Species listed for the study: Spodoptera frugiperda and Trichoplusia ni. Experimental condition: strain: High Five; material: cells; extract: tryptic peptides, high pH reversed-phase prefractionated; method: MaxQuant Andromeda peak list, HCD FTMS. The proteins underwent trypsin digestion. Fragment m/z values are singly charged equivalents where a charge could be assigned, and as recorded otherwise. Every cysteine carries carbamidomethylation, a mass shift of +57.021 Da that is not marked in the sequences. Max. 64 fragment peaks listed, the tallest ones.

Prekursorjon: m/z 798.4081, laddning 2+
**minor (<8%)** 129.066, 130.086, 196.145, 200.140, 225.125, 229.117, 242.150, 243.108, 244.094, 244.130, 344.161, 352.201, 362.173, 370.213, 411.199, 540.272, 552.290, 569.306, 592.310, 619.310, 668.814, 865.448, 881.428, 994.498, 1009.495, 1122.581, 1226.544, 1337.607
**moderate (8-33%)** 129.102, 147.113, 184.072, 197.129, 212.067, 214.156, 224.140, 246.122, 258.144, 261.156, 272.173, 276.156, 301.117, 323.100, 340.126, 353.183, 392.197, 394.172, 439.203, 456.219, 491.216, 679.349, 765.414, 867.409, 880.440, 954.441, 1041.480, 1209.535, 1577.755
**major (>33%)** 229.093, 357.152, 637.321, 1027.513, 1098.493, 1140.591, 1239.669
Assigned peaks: 147.11 [y1 +K]; 276.16 [y2 +E]; 540.27 [y4 +TY]; 637.32 [y5 +P]; 765.41 [y6 +K]; 880.44 [y7 +D]; 1027.51 [y8 +F]; 1140.59 [y9 +L]; 1239.67 [y10 +V]; 229.09 [b2 +NN]; 357.15 [b3 +Q]; 456.22 [b4 +V]; 569.31 [b5 +L]; 129.10 [y1-18]; 130.09 [y1-17]; 258.14 [y2-18]; 619.31 [y5-18]; 1009.50 [y8-18]; 1122.58 [y9-18]; 212.07 [b2-17]; 340.13 [b3-17]; 243.11 [NQ internal]; 244.13 [DK internal]; 344.16 [PTY-18 internal]; 362.17 [PTY internal]; 491.22 [PTYE internal]
Peptide: NNQVLFDKPTYEK
Confidence: confident
Error: +1.6 ppm
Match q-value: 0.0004
Termini: one end was not made by the enzyme